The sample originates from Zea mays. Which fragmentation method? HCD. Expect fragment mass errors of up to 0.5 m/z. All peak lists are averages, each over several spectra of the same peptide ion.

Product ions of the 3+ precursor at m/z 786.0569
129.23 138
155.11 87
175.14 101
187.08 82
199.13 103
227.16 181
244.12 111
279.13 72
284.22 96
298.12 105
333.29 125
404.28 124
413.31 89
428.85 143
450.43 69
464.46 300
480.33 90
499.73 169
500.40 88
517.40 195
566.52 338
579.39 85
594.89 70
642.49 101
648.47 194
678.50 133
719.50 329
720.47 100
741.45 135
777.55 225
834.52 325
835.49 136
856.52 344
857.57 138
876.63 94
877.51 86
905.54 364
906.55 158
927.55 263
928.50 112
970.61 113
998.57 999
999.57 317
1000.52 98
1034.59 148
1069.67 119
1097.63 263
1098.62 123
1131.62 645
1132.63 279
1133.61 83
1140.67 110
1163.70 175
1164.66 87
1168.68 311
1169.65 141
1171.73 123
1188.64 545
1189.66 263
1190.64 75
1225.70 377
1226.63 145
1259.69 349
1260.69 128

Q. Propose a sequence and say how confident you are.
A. DAVREAVDAAVAGPEADAMLASAR (99%)

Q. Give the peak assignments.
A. 175.14 (y1) | 187.08 (b2) | 333.29 (y3) | 404.28 (y4) | 428.85 (b8++) | 464.46 (b9++) | 517.40 (y5) | 566.52 (y11++) | 594.89 (y12++) | 642.49 (b6) | 648.47 (y6) | 719.50 (y7) | 720.47 (y7 iso1) | 741.45 (b7) | 834.52 (y8) | 835.49 (y8 iso1) | 856.52 (b8) | 857.57 (b8 iso1) | 905.54 (y9) | 906.55 (y9 iso1) | 927.55 (b9) | 928.50 (b9 iso1) | 970.61 (a10) | 998.57 (b10) | 999.57 (b10 iso1) | 1034.59 (y10) | 1069.67 (a11) | 1097.63 (b11) | 1098.62 (b11 iso1) | 1131.62 (y11) | 1132.63 (y11 iso1) | 1168.68 (b12) | 1169.65 (b12 iso1) | 1188.64 (y12) | 1189.66 (y12 iso1) | 1225.70 (b13) | 1226.63 (b13 iso1) | 1259.69 (y13) | 1260.69 (y13 iso1)

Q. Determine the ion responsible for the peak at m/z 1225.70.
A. m/z 1225.70 is b13: the first 13 residues (DAVREAVDAAVAG), charge 1+.